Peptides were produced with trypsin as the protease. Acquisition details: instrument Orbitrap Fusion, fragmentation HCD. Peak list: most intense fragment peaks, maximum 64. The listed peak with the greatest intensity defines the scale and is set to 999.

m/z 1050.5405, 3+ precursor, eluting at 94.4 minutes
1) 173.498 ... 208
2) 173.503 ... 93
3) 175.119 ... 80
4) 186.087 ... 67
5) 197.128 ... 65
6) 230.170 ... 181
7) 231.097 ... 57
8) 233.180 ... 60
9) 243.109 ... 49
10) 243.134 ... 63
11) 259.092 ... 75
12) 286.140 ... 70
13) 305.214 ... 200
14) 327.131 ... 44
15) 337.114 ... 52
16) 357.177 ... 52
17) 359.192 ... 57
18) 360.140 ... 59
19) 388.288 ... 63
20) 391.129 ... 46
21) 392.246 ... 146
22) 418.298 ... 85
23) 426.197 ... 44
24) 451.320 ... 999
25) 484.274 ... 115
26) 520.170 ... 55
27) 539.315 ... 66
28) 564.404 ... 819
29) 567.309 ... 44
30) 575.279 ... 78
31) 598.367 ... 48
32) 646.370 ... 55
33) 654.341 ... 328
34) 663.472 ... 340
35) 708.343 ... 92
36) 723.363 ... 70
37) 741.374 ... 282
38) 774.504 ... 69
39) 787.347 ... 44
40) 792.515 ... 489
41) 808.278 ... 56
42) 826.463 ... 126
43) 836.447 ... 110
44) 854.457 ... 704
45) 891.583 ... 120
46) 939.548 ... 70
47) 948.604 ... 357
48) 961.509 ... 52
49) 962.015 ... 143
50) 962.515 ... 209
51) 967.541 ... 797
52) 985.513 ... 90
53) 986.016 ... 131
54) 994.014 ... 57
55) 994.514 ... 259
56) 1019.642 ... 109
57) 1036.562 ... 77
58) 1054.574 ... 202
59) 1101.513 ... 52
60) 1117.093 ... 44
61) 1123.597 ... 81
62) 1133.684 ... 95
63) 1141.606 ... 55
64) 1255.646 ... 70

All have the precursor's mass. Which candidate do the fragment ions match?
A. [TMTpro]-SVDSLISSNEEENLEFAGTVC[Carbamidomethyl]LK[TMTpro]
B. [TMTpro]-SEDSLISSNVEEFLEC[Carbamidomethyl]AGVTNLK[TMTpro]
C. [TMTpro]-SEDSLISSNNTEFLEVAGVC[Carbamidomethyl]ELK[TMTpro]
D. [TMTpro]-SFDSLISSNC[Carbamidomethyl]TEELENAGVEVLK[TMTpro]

Option: D; peptide: [TMTpro]-SFDSLISSNC[Carbamidomethyl]TEELENAGVEVLK[TMTpro].

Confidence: confident
Peak labels: y1+ 451.320, y2+ 564.404, b6+ 967.541, b5+ 854.457, y4+ 792.515, y6+ 948.604, y3+ 663.472, b3+ 654.341, b4+ 741.374, b7+ 1054.574, cleaved tag 305.214, b1+ 392.246, a5+ 826.463, y5+ 891.583, b5-H2O+ 836.447, y7+ 1019.642, y8+ 1133.684, b8-H2O+ 1123.597, b7-H2O+ 1036.562, internal EE 259.092, internal GVE 286.140, b9+ 1255.646, a6+ 939.548, b4-H2O+ 723.363, y4-H2O+ 774.504, internal NA 186.087, b2+ 539.315, internal EL 243.134, internal TEE 360.140, internal TE 231.097, b8+ 1141.606, internal C[Carbamidomethyl]TEE 520.170, internal LEN 357.177, internal NAG 243.109, internal C[Carbamidomethyl]TE 391.129